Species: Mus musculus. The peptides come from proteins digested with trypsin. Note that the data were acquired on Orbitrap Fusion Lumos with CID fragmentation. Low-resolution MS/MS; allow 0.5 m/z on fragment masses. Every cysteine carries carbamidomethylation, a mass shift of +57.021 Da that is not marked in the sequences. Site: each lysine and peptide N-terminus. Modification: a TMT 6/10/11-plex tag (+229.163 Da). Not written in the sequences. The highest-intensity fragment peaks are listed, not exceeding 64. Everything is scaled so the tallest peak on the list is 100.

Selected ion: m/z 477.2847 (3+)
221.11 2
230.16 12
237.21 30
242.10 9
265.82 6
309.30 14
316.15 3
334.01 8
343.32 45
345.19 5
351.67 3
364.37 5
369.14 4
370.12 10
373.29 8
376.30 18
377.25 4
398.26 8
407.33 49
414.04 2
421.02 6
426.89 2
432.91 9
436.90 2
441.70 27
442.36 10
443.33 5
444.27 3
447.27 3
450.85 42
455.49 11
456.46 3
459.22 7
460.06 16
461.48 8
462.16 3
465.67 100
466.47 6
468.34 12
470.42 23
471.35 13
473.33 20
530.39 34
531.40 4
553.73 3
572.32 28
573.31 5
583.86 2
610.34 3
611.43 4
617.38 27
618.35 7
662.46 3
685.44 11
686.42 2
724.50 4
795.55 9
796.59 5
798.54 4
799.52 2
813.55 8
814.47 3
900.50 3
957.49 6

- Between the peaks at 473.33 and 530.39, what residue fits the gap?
  Observed difference: 57.06. Matching residue: glycine (G). Residue mass: 57.02.

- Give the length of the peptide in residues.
  Number of residues: 10.

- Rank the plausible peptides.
  1) GGVELQSGPK	99%

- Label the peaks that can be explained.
  237.21  y2++
309.30  y4++
316.15  a2
343.32  b5++
373.29  y5++
376.30  y1
377.25  y1 iso1
398.26  b6-H2O++
407.33  b6++
450.85  b7++
470.42  b8-H2O++
473.33  y2
530.39  y3
531.40  y3 iso1
572.32  b4 or y9++
617.38  y4
618.35  y4 iso1
685.44  b5
686.42  b5 iso1
813.55  b6
814.47  b6 iso1
900.50  b7
957.49  b8

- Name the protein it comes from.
  Obscurin (Obscn, A2AAJ9), residues 2757 to 2766.

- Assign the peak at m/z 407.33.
  For m/z 407.33, the assignment is b6++: the first 6 residues (GGVELQ), charge 2+.